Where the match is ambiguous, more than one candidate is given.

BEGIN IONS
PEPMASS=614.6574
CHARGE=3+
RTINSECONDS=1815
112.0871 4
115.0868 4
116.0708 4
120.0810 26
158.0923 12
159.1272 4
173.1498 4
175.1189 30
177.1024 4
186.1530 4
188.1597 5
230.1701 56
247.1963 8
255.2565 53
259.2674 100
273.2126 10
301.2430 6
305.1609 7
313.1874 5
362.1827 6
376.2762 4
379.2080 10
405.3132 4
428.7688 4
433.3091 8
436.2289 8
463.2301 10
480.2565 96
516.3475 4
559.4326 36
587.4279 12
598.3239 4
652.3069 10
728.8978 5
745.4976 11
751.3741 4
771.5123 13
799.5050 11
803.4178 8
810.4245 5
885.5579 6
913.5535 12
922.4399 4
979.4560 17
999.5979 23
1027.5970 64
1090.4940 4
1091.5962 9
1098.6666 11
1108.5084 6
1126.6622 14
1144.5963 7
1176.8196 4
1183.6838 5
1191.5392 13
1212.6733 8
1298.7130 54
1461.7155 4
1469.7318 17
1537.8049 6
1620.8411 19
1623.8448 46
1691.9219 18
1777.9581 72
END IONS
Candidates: {"[+229.1629]-K[+229.1629]M[+15.9949]EGGNVGDTGFR": "99%"}
PTMs: a TMT 6/10/11-plex tag on the N-terminus, a TMT 6/10/11-plex tag on K1 and oxidation on M2; Molecular formula: C72[13C]8H130N20[15N]2O25S; Mass error: -0.2 ppm; Share of listed intensity explained: 50%; Cleavages seen: 9 of 12; Species: Pisum sativum
Fragment ions:
ion	m/z
y1	175.1189
y3	379.2080
y4	480.2565
y6	652.3069
y7	751.3741
y9	922.4399
y10	979.4560
y11	1108.5084
b1	587.4279
b6	1091.5962
y1-NH3	158.0923
y2-NH3	305.1609
y3-NH3	362.1827
y4-NH3	463.2301
y11-H2O	1090.4940
y12-CH4SO	1191.5392
b3-CH4SO	799.5050
b5-CH4SO	913.5535
b6-CH4SO	1027.5970
b7-CH4SO	1126.6622
b8-CH4SO	1183.6838
b9-CH4SO	1298.7130
a1	559.4326
Imm-R-NH3	112.0871
Imm-F	120.0810
cleaved tag	230.1701

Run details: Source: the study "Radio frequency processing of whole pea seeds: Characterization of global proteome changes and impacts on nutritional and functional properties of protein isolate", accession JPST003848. The specimen is from Lathyrus oleraceus subsp. oleraceus. The sample: material: seed protein isolate. Proteins were cut into peptides with trypsin. Measured on Q Exactive.